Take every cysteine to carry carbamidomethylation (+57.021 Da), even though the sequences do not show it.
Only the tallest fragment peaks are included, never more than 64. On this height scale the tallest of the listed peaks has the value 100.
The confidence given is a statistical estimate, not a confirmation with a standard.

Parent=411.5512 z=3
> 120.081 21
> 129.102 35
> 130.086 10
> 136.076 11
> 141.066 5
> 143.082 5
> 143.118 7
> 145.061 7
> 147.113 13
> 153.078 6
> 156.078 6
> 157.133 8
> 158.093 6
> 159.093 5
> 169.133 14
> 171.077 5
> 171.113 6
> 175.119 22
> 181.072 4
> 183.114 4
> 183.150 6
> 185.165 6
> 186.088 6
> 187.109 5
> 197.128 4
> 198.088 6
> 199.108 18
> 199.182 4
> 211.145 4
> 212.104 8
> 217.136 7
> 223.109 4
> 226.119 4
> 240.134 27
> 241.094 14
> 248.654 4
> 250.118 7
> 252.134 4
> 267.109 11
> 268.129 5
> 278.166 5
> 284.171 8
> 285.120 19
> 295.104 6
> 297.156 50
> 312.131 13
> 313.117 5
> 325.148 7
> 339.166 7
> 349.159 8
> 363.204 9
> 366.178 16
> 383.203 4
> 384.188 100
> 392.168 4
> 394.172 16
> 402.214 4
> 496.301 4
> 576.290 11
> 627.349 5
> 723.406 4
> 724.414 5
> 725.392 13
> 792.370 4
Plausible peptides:
#1 (carb)-HPNLTTELHK	weak, 40%
Ion assignments:
> 120.081 21 <?>
> 129.102 35 <y1-H2O>
> 130.086 10 <y1-NH3>
> 136.076 11 <?>
> 141.066 5 <?>
> 143.082 5 <?>
> 143.118 7 <?>
> 145.061 7 <?>
> 147.113 13 <y1>
> 153.078 6 <a1>
> 156.078 6 <?>
> 157.133 8 <?>
> 158.093 6 <?>
> 159.093 5 <?>
> 169.133 14 <?>
> 171.077 5 <?>
> 171.113 6 <?>
> 175.119 22 <?>
> 181.072 4 <b1>
> 183.114 4 <?>
> 183.150 6 <?>
> 185.165 6 <?>
> 186.088 6 <?>
> 187.109 5 <?>
> 197.128 4 <?>
> 198.088 6 <?>
> 199.108 18 <?>
> 199.182 4 <?>
> 211.145 4 <?>
> 212.104 8 <?>
> 217.136 7 <?>
> 223.109 4 <?>
> 226.119 4 <?>
> 240.134 27 <?>
> 241.094 14 <?>
> 248.654 4 <?>
> 250.118 7 <?>
> 252.134 4 <?>
> 267.109 11 <?>
> 268.129 5 <?>
> 278.166 5 <?>
> 284.171 8 <y2>
> 285.120 19 <?>
> 295.104 6 <?>
> 297.156 50 <?>
> 312.131 13 <?>
> 313.117 5 <?>
> 325.148 7 <?>
> 339.166 7 <?>
> 349.159 8 <?>
> 363.204 9 <?>
> 366.178 16 <?>
> 383.203 4 <?>
> 384.188 100 <?>
> 392.168 4 <b3>
> 394.172 16 <?>
> 402.214 4 <?>
> 496.301 4 <?>
> 576.290 11 <?>
> 627.349 5 <y5>
> 723.406 4 <?>
> 724.414 5 <?>
> 725.392 13 <?>
> 792.370 4 <?>

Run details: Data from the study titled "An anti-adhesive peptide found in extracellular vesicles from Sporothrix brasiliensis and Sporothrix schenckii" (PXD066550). Sample origin: Sporothrix sp. Proteolysis: trypsin. Instrument: Orbitrap Exploris 480, HCD.